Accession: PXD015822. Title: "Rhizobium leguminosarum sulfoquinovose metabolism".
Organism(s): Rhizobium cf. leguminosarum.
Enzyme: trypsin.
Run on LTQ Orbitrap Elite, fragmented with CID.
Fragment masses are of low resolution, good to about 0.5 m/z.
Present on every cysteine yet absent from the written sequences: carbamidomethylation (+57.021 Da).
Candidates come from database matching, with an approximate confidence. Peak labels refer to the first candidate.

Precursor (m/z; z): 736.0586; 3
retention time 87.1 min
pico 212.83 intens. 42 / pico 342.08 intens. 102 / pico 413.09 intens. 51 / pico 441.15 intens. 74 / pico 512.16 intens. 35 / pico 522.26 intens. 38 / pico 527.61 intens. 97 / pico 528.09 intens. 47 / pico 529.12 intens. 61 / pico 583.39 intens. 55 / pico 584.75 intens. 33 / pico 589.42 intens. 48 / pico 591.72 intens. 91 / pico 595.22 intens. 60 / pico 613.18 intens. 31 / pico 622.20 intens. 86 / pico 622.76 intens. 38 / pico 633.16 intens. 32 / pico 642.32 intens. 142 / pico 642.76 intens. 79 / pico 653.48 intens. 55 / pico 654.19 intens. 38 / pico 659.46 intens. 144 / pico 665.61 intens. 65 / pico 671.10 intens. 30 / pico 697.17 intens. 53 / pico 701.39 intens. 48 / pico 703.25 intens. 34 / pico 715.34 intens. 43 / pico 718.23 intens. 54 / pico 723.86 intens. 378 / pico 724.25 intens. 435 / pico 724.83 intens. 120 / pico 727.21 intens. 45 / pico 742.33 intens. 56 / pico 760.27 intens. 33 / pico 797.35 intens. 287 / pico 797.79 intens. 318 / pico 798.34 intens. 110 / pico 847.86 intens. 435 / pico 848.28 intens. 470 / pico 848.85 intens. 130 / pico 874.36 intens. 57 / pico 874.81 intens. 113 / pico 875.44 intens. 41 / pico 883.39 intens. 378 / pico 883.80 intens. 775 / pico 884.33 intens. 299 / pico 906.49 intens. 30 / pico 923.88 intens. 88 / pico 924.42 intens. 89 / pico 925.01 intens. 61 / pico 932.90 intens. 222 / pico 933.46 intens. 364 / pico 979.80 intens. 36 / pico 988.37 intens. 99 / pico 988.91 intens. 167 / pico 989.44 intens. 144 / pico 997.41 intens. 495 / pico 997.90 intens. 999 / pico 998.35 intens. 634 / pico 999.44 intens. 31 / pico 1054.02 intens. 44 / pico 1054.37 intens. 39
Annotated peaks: y9++ 527.61, y10++ 591.72, y11++ 642.32, y12++ 724.25, y13++ 797.79, y14++ 848.28, y15++ 883.80, y16++ 933.46, y17++ 997.90, y18++ 1054.02, b3 342.08, b4 441.15, b7-H2O 742.33
Candidate sequences:
#1 VLEVATFYTQFQLHPVGTR: 99%
Mods: none | Formula: C103H156N26O28 | Calculated monoisotopic mass: 2205.1582 Da | Matched intensity: 40% | Bonds covered: 10 of 18 | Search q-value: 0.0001 | Residues the ladder does not order: F11-R19